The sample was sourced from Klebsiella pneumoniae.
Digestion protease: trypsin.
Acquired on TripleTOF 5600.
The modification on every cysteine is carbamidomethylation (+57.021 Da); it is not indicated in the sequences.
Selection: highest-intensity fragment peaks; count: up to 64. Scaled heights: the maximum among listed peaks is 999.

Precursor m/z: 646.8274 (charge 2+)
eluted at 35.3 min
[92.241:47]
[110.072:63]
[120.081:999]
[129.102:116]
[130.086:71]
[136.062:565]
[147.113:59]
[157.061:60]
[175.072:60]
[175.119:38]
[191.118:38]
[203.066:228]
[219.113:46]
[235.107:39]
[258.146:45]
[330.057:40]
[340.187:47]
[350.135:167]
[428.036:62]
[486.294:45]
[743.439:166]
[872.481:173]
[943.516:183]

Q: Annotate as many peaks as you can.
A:
147.113,y1 +K
486.294,y4 +PLE
743.439,y6 +TR
872.481,y7 +E
943.516,y8 +A
203.066,b2 +SD
350.135,b3 +F
129.102,y1-H2O
130.086,y1-NH3
258.146,y2-H2O
175.072,a2
191.118,int. FA-CO
219.113,int. FA
340.187,int. PLE
120.081,Imm-F

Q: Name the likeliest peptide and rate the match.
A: SDFAETRPLEK - 0.99

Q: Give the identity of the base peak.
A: The peak at m/z 120.081 is assigned to Imm-F, which represents the immonium ion of phenylalanine.

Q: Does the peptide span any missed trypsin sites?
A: No, none.